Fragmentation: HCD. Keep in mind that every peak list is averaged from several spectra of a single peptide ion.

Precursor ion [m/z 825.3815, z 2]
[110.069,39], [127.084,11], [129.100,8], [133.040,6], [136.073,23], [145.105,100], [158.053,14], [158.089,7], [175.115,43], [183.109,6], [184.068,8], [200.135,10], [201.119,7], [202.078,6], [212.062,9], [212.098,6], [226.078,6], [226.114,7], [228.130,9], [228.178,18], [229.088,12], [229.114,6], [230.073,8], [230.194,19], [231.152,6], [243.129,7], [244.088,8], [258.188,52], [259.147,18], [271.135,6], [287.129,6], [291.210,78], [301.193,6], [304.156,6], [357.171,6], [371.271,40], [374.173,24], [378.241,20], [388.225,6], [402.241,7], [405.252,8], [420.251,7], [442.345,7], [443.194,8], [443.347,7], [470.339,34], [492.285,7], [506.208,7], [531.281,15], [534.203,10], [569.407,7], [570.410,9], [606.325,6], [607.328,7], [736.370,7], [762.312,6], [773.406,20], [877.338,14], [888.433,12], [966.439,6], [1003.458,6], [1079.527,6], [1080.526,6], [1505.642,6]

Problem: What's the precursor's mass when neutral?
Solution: 1648.748 Da; that is (m/z − 1.00728) times 2.

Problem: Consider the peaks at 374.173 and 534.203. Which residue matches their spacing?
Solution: Gap 160.030: cysteine (C) with carbamidomethylation, residue mass 160.031.

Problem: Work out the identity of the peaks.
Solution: {"175.115": "y1 +R", "304.156": "y2 +E", "531.281": "y4 +NI", "773.406": "y6 +IE", "888.433": "y7 +D", "1003.458": "y8 +D", "259.147": "b1 +(itraq4)-N", "374.173": "b2 +D", "534.203": "b3 +C(cam)", "762.312": "b5 +LD", "877.338": "b6 +D", "158.089": "y1-17", "287.129": "y2-17", "231.152": "a1", "506.208": "a3", "357.171": "internal IEN", "133.040": "immonium C(cam)", "145.105": "whole tag"}

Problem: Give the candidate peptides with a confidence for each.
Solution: (itraq4)-NDC(cam)LDDIENIER (0.99)

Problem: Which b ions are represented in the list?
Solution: b1, b2, b3, b5 and b6.

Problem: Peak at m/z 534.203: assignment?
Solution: The signal at m/z 534.203 is annotated b3: the first 3 residues (NDC), charge 1+.